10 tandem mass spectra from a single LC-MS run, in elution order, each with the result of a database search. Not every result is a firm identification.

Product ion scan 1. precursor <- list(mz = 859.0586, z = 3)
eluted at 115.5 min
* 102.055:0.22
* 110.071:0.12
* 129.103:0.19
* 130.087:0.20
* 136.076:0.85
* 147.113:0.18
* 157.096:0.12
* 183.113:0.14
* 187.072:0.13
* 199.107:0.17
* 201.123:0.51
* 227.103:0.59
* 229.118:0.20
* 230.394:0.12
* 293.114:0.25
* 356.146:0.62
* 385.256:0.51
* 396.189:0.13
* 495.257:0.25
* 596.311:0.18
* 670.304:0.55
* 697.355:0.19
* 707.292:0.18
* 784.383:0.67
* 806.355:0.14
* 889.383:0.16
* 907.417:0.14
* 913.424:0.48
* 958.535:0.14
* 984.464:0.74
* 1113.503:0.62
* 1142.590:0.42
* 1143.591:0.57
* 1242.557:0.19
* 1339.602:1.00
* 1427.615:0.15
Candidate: no reliable match

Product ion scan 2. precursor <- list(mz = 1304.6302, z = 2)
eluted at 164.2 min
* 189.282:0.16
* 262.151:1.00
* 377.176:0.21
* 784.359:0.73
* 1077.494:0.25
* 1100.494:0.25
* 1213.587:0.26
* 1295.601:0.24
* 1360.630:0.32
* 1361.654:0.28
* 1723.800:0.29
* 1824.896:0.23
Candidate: IIIDSNNNPEHFLTTNPFYDSR selected as M+1
Match confidence: strong, 90%
Also possible: none in contention
Modified residues: none; Calculated monoisotopic mass: 2606.2401 Da; Backbone bonds with an ion: 7 of 21
Explained peaks: 262.15 y(2) | 377.18 y(3) | 784.36 y(6) | 1100.49 y(9) | 1213.59 y(10) | 1295.60 prec-NH3++ | 1360.63 y(11) | 1723.80 y(14)

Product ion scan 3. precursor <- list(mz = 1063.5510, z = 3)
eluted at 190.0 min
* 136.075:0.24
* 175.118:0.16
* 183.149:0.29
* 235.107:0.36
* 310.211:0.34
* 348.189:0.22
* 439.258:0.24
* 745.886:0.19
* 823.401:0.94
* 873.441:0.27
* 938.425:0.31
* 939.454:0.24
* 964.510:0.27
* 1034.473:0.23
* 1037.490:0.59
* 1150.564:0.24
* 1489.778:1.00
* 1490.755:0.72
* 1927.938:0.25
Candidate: no reliable match

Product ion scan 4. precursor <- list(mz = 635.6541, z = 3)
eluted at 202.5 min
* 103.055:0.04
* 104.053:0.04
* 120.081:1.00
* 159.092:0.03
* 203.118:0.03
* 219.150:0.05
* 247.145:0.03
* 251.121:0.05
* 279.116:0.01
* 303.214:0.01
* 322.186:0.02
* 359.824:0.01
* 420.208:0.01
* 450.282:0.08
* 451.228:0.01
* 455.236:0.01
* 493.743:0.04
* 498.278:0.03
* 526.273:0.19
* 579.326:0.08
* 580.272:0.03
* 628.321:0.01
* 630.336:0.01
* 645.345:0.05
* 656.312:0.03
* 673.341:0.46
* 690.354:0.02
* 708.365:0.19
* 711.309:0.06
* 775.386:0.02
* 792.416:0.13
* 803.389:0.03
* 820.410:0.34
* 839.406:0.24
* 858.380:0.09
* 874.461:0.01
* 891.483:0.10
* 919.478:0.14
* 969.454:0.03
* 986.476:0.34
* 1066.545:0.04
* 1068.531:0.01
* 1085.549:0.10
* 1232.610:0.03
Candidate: (+43.01)-RAPSAFFVFMEEFRK
Match confidence: moderate, 80%
Also possible: none in contention
Explained peaks: 104.05 immonium M | 120.08 immonium F | 219.15 internal FV-CO | 247.15 internal FV | 251.12 internal FM-CO | 279.12 internal FM | 303.21 y(2) | 420.21 y(6)++ | 450.28 y(3) | 455.24 b(4) | 493.74 y(7)++ | 498.28 a(5) | 526.27 b(5) | 579.33 y(4) | 645.35 a(6) | 656.31 b(6)-NH3 | 673.34 b(6) | 708.37 y(5) | 792.42 a(7) | 803.39 b(7)-NH3 | 820.41 b(7) | 839.41 y(6) | 891.48 a(8) | 919.48 b(8) | 969.45 y(7)-NH3 | 986.48 y(7) | 1066.55 b(9) | 1085.55 y(8) | 1232.61 y(9)

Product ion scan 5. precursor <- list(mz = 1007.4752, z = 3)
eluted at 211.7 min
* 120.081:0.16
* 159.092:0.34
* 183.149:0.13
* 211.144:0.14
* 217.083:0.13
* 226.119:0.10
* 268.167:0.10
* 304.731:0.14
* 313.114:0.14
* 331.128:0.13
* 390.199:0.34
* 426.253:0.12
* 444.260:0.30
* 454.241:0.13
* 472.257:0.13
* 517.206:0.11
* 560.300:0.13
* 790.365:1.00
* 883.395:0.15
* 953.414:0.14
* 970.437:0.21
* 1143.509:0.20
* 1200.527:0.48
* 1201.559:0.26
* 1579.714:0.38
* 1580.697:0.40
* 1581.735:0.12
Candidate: DIN(+0.98)WPLGWPVGGFPGPQGPYYC(+57.02)GIGADK selected as M+1
Match confidence: strong, 90%
Also possible: none in contention
Modified residues: deamidation on N3 and carbamidomethylation on C22; Calculated monoisotopic mass: 3018.4011 Da; Backbone bonds with an ion: 7 of 27
Explained peaks: 120.08 immonium F | 159.09 immonium W | 183.15 internal PL-CO | 211.14 internal PL | 226.12 internal PQ | 268.17 internal PLG | 390.20 y(4) | 454.24 internal WPLG | 560.30 y(6) | 790.37 y(15)++ | 883.40 y(8) | 970.44 y(19)++ | 1143.51 y(10) | 1200.53 y(11) | 1579.71 y(15)

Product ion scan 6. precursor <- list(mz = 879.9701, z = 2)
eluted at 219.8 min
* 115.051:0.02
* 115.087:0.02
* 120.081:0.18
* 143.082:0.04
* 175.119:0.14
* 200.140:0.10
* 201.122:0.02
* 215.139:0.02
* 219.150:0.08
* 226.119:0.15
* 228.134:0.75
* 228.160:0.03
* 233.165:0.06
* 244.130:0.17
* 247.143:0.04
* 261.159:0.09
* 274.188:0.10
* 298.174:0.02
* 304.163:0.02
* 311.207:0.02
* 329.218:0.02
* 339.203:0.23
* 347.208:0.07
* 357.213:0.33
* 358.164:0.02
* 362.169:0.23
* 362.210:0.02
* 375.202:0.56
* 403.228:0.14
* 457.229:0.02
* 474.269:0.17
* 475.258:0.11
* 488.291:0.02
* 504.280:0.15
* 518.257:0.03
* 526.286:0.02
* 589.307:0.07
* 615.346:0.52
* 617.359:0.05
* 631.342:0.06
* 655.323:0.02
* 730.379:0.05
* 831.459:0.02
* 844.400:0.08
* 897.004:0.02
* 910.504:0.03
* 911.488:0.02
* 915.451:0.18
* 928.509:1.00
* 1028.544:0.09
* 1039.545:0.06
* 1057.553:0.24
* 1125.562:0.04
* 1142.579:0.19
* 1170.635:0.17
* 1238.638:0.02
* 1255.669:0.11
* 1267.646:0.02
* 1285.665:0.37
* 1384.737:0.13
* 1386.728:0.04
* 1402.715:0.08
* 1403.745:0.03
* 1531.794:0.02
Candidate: (+43.01)-AIFVDLEPTVIDEVR
Match confidence: strong, 90%
Also possible: none in contention
Modified residues: carbamylation on the N-terminus; Calculated monoisotopic mass: 1757.9200 Da; Backbone bonds with an ion: 13 of 14
Explained peaks: 115.05 b(1) | 120.08 immonium F | 175.12 y(1) | 200.14 a(2) | 201.12 internal TV | 219.15 internal FV-CO | 228.13 b(2) | 233.17 internal IF-CO | 247.14 internal FV | 261.16 internal IF | 274.19 y(2) | 298.17 internal PTV | 347.21 a(3) | 362.17 internal FVD | 375.20 b(3) | 403.23 y(3) | 457.23 internal VDLE | 474.27 b(4) | 475.26 internal IFVD | 518.26 y(4) | 526.29 internal PTVID | 631.34 y(5) | 831.46 y(7) | 910.50 y(8)-H2O | 911.49 y(8)-NH3 | 928.51 y(8) | 1039.55 y(9)-H2O | 1057.55 y(9) | 1170.64 y(10) | 1267.65 y(11)-H2O | 1285.67 y(11) | 1384.74 y(12) | 1531.79 y(13)

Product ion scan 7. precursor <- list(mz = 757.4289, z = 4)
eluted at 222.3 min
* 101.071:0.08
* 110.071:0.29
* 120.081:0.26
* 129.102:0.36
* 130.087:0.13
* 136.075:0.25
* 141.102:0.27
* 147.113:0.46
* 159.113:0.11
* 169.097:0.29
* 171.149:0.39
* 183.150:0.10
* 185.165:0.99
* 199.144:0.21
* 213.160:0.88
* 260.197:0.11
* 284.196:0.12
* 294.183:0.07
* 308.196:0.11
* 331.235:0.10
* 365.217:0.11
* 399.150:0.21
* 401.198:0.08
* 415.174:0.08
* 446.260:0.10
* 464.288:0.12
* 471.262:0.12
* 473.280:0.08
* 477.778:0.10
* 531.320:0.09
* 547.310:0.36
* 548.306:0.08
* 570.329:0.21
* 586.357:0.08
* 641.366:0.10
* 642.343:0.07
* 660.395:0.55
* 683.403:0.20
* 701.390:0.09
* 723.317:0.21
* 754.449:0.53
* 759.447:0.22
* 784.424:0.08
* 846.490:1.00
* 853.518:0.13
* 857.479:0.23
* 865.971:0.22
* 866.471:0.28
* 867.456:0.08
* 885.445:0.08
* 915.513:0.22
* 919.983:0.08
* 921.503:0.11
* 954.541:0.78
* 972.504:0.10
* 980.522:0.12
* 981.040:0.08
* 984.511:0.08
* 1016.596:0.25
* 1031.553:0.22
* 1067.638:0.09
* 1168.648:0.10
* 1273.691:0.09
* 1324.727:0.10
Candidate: unidentified

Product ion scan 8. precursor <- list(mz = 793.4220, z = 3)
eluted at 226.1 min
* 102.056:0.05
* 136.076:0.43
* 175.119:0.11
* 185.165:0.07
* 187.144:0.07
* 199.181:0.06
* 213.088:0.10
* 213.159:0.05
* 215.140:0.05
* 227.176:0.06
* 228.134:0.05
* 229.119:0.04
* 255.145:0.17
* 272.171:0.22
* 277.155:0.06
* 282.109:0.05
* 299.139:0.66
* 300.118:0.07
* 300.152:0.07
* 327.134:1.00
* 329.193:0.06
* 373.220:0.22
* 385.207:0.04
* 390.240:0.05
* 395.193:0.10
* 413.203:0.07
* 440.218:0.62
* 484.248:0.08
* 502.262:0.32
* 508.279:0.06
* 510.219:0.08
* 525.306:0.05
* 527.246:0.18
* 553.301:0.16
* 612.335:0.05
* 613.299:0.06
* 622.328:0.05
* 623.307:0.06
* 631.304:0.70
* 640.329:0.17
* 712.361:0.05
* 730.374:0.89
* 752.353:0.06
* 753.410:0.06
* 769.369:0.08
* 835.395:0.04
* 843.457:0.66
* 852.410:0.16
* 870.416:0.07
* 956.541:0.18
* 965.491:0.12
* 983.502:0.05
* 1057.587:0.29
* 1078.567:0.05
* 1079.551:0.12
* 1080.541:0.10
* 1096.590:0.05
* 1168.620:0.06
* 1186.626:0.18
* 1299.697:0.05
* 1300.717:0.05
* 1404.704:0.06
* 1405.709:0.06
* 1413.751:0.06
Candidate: unknown

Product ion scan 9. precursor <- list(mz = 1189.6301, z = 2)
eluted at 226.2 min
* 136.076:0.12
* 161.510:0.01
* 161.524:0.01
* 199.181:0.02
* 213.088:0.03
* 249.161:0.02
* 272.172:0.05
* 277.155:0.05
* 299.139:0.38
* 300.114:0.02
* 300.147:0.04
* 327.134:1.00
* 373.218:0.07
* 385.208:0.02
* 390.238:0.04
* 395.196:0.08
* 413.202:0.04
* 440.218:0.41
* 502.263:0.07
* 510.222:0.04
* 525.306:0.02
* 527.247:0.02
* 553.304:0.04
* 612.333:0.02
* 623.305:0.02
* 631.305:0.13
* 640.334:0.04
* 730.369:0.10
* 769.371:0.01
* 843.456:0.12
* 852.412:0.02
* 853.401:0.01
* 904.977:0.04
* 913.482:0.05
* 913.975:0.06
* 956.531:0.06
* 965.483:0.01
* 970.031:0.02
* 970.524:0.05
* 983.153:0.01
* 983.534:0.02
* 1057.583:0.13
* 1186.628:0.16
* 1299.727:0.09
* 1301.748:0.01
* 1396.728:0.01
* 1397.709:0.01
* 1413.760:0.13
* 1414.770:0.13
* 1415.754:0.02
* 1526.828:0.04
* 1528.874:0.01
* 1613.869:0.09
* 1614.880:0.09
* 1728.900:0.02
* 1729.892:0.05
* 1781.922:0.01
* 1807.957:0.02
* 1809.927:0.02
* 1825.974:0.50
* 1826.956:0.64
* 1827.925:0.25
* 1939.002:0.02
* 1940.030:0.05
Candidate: none found

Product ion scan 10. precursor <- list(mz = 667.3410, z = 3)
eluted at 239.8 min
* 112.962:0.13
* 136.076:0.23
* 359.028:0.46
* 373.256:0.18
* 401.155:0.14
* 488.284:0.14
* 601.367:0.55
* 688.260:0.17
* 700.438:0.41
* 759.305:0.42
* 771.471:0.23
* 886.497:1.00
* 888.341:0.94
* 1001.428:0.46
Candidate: (+43.01)-GHYTEGAELIDAVLDVVR
Match confidence: strong, 85%
Also possible: none in contention
Modified residues: carbamylation on the N-terminus; Calculated monoisotopic mass: 1999.0011 Da; Backbone bonds with an ion: 11 of 17
Explained peaks: 136.08 immonium Y | 373.26 y(3) | 401.16 b(3) | 488.28 y(4) | 601.37 y(5) | 688.26 b(6) | 700.44 y(6) | 759.31 b(7) | 771.47 y(7) | 886.50 y(8) | 888.34 b(8) | 1001.43 b(9)

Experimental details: Protease: trypsin. Spectrometer: Q Exactive.